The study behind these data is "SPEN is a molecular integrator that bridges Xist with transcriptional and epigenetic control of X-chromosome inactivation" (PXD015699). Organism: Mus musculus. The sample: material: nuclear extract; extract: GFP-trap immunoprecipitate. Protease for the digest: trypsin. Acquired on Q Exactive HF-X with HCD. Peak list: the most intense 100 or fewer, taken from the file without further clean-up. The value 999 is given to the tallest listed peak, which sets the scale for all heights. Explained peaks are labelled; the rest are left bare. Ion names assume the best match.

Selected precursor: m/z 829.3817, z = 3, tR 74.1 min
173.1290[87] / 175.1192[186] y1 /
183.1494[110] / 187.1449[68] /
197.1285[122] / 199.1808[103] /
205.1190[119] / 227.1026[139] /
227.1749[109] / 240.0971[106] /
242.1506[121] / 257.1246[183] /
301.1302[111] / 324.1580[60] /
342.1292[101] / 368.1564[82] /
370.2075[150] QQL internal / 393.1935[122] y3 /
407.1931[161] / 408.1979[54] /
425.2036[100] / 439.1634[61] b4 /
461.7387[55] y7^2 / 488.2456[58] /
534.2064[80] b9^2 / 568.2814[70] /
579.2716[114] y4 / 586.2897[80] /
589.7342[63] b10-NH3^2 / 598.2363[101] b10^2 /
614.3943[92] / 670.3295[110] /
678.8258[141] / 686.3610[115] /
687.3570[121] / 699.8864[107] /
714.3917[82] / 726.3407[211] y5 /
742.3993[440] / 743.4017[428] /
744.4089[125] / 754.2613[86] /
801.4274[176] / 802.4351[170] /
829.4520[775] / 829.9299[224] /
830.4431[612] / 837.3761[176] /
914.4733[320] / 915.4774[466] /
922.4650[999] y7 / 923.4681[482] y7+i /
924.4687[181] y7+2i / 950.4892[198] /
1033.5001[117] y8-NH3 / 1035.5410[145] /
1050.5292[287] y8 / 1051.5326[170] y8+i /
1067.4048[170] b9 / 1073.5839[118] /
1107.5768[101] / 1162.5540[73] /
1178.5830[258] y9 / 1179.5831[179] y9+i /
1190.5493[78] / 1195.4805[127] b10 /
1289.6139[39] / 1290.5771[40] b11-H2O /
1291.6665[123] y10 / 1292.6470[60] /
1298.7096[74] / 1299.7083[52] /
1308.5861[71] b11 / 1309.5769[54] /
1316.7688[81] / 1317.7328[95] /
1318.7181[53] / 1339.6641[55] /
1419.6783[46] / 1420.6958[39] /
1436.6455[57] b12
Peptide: EGHDWENAQQLQQPVFWSMR (0.99)
Modifications: none
Elemental formula: C110H156N32O33S
Explained intensity: 35%
Bonds covered: 10 of 19
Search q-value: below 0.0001
Protein match: Reproductive homeobox 1 (Rhox1, B1APN4)
Residues: 130-149
Species: Mus musculus
Order not fixed by the main ion series: E1-D4, W5-Q9, P14-V15, S18-M19